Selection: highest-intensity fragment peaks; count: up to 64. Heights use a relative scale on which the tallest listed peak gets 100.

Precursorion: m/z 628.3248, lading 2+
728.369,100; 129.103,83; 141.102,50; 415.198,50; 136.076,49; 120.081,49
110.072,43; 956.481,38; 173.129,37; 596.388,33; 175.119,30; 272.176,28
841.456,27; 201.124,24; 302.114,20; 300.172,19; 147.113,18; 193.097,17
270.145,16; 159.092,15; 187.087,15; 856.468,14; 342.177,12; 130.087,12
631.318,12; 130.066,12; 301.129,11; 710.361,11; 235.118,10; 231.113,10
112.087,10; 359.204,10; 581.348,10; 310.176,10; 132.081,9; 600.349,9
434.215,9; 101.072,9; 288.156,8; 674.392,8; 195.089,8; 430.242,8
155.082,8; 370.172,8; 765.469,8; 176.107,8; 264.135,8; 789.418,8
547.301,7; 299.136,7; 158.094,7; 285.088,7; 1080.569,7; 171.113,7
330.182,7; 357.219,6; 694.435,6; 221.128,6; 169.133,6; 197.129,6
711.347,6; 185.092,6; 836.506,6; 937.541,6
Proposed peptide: LWDLPSNAPSR (99%)
Modified residues: none
Formula: C56H86N16O17
Calculated mass: 1254.6357 Da
Precursor error: -0.5 ppm
Share of listed intensity explained: 36%
Backbone bonds with an ion: 7 of 10
Organism: Neurospora crassa
Neutral mass: 1254.635 Da
Order not fixed by the main ion series: L1-W2, S6-N7, P9-S10
Peak labels:
- 175.12: y1
- 359.20: y3
- 430.24: y4
- 631.32: y6
- 728.37: y7
- 841.46: y8
- 956.48: y9
- 300.17: b2
- 415.20: b3
- 158.09: y1-NH3
- 342.18: y3-NH3
- 264.14: y5-NH3++
- 710.36: y7-H2O
- 711.35: y7-NH3
- 272.18: a2
- 299.14: int. PSN
- 370.17: int. PSNA
- 112.09: R-NH3 immonium
- 159.09: W immonium

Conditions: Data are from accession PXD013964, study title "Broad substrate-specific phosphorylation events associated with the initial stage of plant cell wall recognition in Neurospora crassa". Material from Neurospora crassa was analysed. Experimental condition: strain: FGSC 2489; genotype: wild type; medium: Vogel's salts, pre-grown on 2% sucrose; treatment: D-galacturonic acid + L-rhamnose; dose: 1 mM each; time: 2 minute. Digest: trypsin. Data acquired on Q Exactive.